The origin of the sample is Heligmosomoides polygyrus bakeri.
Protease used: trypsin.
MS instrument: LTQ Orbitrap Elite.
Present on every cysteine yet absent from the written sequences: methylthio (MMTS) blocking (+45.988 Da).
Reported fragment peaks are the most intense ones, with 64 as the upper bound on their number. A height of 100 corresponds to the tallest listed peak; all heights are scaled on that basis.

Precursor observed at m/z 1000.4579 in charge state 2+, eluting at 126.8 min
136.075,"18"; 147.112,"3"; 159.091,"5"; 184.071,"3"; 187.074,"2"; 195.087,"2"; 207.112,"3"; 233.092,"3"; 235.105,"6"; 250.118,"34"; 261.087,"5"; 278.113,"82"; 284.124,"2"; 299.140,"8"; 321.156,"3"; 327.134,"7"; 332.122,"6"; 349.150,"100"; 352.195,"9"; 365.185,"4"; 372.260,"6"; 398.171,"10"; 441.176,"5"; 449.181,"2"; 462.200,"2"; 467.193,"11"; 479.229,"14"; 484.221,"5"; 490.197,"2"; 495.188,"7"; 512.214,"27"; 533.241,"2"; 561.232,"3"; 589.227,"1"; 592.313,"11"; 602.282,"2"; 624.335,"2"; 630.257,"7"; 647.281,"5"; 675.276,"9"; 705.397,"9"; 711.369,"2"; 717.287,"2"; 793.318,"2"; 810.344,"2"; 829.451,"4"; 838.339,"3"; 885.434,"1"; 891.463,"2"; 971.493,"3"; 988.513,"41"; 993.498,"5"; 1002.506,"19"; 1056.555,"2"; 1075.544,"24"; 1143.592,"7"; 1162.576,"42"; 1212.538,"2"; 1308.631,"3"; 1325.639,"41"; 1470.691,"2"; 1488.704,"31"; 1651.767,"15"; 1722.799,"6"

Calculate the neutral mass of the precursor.
It is 1998.901 Da, since (m/z − 1.00728) × 2 gives that value.

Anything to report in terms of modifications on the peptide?
No, there is none to report.

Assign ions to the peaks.
147.112 -> y1 +K, 365.185 -> y3 +SM, 479.229 -> y4 +N, 592.313 -> y5 +I, 705.397 -> y6 +I, 891.463 -> y8 +AD, 988.513 -> y9 +P, 1075.544 -> y10 +S, 1162.576 -> y11 +S, 1325.639 -> y12 +Y, 1488.704 -> y13 +Y, 1651.767 -> y14 +Y, 278.113 -> b2 +NY, 349.150 -> b3 +A, 512.214 -> b4 +Y, 675.276 -> b5 +Y, 838.339 -> b6 +Y, 462.200 -> y4-NH3, 971.493 -> y9-NH3, 1470.691 -> y13-H2O, 261.087 -> b2-NH3, 332.122 -> b3-NH3, 495.188 -> b4-NH3, 250.118 -> a2, 321.156 -> a3, 484.221 -> a4, 647.281 -> a5, 810.344 -> a6, 207.112 -> internal YA-CO, 235.105 -> internal YA, 284.124 -> internal PAD, 299.140 -> internal YY-CO, 327.134 -> internal YY, 398.171 -> internal YAY, 490.197 -> internal YYY, 561.232 -> internal YAYY, 624.335 -> internal PADIIN, 136.075 -> Imm-Y

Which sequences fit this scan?
1. NYAYYYSSPADIINSMK - 99%

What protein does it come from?
Thioredoxin domain-containing protein (HPBE_LOCUS20885, A0A183GEU8), residues 146 to 162.